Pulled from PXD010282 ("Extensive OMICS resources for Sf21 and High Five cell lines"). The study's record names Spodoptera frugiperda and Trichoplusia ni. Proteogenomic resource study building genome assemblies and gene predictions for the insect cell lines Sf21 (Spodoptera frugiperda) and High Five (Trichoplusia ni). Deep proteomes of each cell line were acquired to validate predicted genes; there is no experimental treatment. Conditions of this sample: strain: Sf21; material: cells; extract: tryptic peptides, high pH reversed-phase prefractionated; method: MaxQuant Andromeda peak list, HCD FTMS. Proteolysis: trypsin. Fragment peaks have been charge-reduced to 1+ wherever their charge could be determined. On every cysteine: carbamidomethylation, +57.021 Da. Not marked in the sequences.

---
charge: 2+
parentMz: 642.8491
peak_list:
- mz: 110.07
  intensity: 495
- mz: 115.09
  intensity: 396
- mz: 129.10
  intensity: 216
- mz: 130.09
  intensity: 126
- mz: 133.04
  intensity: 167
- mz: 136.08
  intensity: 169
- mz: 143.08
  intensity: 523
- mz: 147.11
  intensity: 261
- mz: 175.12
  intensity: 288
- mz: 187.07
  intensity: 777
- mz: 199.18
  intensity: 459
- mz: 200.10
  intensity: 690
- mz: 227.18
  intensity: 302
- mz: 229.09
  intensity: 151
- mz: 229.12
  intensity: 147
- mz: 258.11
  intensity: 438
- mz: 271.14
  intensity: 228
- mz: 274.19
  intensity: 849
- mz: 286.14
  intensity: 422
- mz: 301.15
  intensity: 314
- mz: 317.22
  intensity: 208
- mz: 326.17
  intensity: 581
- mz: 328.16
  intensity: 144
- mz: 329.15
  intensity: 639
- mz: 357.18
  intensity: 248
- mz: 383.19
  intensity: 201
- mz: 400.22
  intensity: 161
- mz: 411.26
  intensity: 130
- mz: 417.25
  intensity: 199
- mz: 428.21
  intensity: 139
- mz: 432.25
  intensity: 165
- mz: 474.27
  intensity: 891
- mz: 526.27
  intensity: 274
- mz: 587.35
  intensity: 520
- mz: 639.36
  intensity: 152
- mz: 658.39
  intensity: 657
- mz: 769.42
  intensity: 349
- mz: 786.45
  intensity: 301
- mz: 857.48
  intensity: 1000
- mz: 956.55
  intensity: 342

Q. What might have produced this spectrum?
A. AAGEVAQAIGGNVK [near certain]

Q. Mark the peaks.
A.
a2: 115.09
y1-H2O: 129.10
y1-NH3: 130.09
b2: 143.08
y1: 147.11
internal GE: 187.07
b3: 200.10
internal GGN: 229.09
internal EV: 229.12
internal AGE: 258.11
internal AQA: 271.14
internal GEV: 286.14
a4: 301.15
internal GGNV: 328.16
b4: 329.15
internal AGEV: 357.18
y4-NH3: 400.22
y4: 417.25
b5: 428.21
y5: 474.27
y6: 587.35
y7: 658.39
y8-NH3: 769.42
y8: 786.45
y9: 857.48
y10: 956.55

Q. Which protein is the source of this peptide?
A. Small ribosomal subunit protein mS31 (LOC118278023, A0A9R0DHD5, Spodoptera frugiperda), residues 101 to 114 (other genes whose proteins hold it: 1).

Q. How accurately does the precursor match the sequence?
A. The m/z calculates to 642.8490, so the error is +0.2 ppm.

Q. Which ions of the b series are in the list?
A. b2, b3, b4 and b5.